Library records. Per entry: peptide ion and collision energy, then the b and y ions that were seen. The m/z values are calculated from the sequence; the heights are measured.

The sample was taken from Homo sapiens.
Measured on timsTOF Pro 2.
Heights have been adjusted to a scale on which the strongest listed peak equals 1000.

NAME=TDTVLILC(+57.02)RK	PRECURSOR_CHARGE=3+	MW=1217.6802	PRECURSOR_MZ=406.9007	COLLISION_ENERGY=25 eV
peak,Peak m/z,I,annotation
1,217.082,355,b(2)
2,401.752,284,y(6)(2+)
3,451.286,74,y(7)(2+)
4,463.245,230,y(3)
5,501.810,287,y(8)(2+)
6,530.282,108,b(5)
7,559.324,670,y(9)(2+)
8,576.329,1000,y(4)
9,689.413,281,y(5)
10,802.497,744,y(6)
11,901.565,239,y(7)
END

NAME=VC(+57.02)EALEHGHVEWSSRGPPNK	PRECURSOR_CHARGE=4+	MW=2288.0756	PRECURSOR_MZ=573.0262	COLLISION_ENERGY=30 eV
peak,Peak m/z,I,annotation
1,260.106,1000,b(2)
2,261.156,269,y(2)
3,358.208,373,y(3)
4,389.149,448,b(3)
5,460.186,519,b(4)
6,512.283,519,y(5)
7,514.767,788,y(9)(2+)
8,573.270,717,b(5)
9,631.285,542,b(11)(2+)
10,668.384,302,y(6)
11,697.352,401,y(12)(2+)
12,725.863,363,y(13)(2+)
13,794.392,585,y(14)(2+)
14,839.372,179,b(7)
15,842.448,260,y(8)
16,858.914,538,y(15)(2+)
17,889.407,410,b(15)(2+)
18,915.456,368,y(16)(2+)
19,966.445,283,b(17)(2+)
20,1015.496,472,y(18)(2+)
21,1028.527,377,y(9)
22,1033.452,42,b(9)
23,1157.570,429,y(10)
END

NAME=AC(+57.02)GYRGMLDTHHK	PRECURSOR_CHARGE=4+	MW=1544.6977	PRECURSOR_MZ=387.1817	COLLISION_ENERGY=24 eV
peak,Peak m/z,I,annotation
1,284.172,780,y(2)
2,319.156,281,y(5)(2+)
3,421.231,768,y(3)
4,522.278,659,y(4)
5,547.780,689,y(9)(2+)
6,629.311,738,y(10)(2+)
7,637.305,372,y(5)
8,657.822,1000,y(11)(2+)
9,665.282,628,b(6)
10,750.389,689,y(6)
11,909.407,524,b(8)
END

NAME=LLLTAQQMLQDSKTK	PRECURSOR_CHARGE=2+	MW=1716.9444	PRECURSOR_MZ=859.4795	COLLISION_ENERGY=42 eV
peak,Peak m/z,I,annotation
1,340.259,679,b(3)
2,441.307,857,b(4)
3,463.287,473,y(4)
4,512.344,518,b(5)
5,578.314,831,y(5)
6,640.403,366,b(6)
7,706.373,875,y(6)
8,768.461,80,b(7)
9,819.457,902,y(7)
10,899.502,411,b(8)
11,950.498,384,y(8)
12,1078.556,982,y(9)
13,1206.615,1000,y(10)
14,1277.652,491,y(11)
15,1378.699,241,y(12)
END

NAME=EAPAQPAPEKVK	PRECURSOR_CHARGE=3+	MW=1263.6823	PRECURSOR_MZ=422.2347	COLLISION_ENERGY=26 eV
peak,Peak m/z,I,annotation
1,300.689,241,y(5)(2+)
2,369.177,575,b(4)
3,374.276,508,y(3)
4,384.734,539,y(7)(2+)
5,497.235,181,b(5)
6,503.319,328,y(4)
7,532.809,441,y(10)(2+)
8,600.372,1000,y(5)
9,671.409,314,y(6)
10,768.461,542,y(7)
11,896.520,33,y(8)
12,967.557,151,y(9)
END